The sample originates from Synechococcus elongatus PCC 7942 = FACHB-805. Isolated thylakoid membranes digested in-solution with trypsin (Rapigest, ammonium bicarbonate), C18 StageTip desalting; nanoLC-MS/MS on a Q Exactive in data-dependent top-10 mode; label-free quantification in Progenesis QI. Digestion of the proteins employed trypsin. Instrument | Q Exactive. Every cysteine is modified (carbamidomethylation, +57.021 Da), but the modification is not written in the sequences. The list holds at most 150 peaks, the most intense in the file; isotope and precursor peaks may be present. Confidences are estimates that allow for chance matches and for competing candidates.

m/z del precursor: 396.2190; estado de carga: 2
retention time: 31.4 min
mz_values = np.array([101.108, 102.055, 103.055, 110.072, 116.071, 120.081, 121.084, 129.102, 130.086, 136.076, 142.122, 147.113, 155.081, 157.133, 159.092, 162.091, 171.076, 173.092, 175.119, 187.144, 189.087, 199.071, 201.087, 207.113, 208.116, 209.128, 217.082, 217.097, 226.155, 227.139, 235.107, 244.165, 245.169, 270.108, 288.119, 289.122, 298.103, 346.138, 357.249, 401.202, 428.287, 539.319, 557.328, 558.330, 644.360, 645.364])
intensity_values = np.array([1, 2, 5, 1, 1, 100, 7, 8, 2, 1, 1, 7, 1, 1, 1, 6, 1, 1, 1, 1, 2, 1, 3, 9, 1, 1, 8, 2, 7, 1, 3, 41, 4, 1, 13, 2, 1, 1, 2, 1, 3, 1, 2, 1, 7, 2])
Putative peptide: FSEALPK (prob. 99%)
Mods: none
Bond coverage: 6 of 6
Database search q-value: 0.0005
Protein's organism: Synechococcus elongatus
Observed mass: 790.423 Da
Marked peaks:
mz,ion
101.108,K immonium
102.055,E immonium
120.081,F immonium
121.084,F immonium isotope
129.102,y1-H2O
130.086,y1-NH3
147.113,y1
173.092,int(EA-CO)
189.087,int(SE-CO)
199.071,int(SE-H2O)
201.087,int(EA)
207.113,a2
208.116,a2 isotope
217.082,int(SE)
217.097,b2-H2O
226.155,y2-H2O
227.139,y2-NH3
235.107,b2
244.165,y2
245.169,y2 isotope
270.108,int(SEA-H2O)
288.119,int(SEA)
289.122,int(SEA) isotope
346.138,b3-H2O
357.249,y3
401.202,int(SEAL)
428.287,y4
539.319,y5-H2O
557.328,y5
558.330,y5 isotope
644.360,y6
645.364,y6 isotope